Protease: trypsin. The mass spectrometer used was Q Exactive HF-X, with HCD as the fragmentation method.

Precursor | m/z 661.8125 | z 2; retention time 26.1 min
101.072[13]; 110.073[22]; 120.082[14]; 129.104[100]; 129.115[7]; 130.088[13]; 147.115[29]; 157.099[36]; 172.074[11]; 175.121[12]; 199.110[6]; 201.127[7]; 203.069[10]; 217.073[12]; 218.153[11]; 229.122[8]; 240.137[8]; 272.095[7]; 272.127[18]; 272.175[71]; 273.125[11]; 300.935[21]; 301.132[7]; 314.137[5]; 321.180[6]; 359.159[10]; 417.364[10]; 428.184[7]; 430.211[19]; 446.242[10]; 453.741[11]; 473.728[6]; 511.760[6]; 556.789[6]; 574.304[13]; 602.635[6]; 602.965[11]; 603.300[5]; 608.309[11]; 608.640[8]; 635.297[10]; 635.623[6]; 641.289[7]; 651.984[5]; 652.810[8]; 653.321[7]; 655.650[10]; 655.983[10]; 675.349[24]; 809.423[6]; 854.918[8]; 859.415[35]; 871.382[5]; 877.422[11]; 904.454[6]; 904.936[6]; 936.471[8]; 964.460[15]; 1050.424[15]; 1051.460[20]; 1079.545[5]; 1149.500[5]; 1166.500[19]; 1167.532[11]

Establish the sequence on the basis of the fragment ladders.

Precursor record: m/z 661.8125 | charge 2+ | neutral mass 1321.610 Da.

From the C-terminus, the y series, with water plus one proton (19.018) as its origin:
y1 147.115: +128.097 = K
y2 218.153: +71.038 = A
y4 446.242: +228.089 = possibly M + P, or N + N
y5 574.304: +128.062 = Q
y6 675.349: +101.045 = T
y(n) 877.422: +202.073 = possibly A + M, or C + V, or D + S
y(n) 964.460: +87.038 = S
From the final y ion to the whole peptide (MH+): 358.16 = an unassigned stretch

From a start of one proton (1.007), the b ions read from the N-terminal end:
b(n) 157.099: +156.092 = possibly R, or G + V
b(n) 272.127: +115.028 = D
b(n) 359.159: +87.032 = S

The steps fix {156.092}DSS{202.073}TQ{228.089}AK, where a mass stands for residues that they leave open.

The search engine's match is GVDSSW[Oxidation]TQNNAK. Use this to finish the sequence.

- GV: calculated 156.090, observed 156.092
- W[Oxidation]: calculated 202.074, observed 202.073
- NN: calculated 228.086, observed 228.089
Its calculated mass is 1321.590 Da, and the precursor gives 1321.610.

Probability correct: 0.90
Peak labels: 129.10 a2, 157.10 b2, 859.42 y7-18, 147.12 y1, 675.35 y6, 430.21 y7-18^2+, 272.13 b3, 964.46 y8, 130.09 y1-17, 574.30 y5, 101.07 immonium Q, 877.42 y7, 218.15 y2, 446.24 y4, 203.07 int DS, 359.16 b4, 652.81 p-18^2+, 201.13 y2-17, 428.18 b5-18, 473.73 y8-18^2+, 1149.50 y10-17